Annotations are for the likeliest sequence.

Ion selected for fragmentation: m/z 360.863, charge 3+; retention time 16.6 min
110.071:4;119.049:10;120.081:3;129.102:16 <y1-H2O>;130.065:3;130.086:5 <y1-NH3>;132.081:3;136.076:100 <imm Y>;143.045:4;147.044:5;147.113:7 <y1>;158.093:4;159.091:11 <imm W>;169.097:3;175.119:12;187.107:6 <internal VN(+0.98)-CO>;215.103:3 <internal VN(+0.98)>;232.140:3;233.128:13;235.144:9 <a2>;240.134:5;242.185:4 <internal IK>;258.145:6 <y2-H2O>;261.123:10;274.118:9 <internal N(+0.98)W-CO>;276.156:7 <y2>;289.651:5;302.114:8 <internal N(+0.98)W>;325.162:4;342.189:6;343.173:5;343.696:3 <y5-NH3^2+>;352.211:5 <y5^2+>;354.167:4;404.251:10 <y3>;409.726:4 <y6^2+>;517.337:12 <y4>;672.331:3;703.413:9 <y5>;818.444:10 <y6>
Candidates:
1) YVN(+0.98)WIKEK, probability 99%
Bonds covered: 6 of 7
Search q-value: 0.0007
Protein: Coagulation factor IX (F9, P00740)
Organism: Homo sapiens
Measured neutral mass: 1079.567 Da
Order taken from the database: Y1-V2

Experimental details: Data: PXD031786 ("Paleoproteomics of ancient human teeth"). The sample derives from Homo sapiens. Experimental condition: material: ancient tooth. Proteins were proteolysed with trypsin. MS instrument: Orbitrap Exploris 480.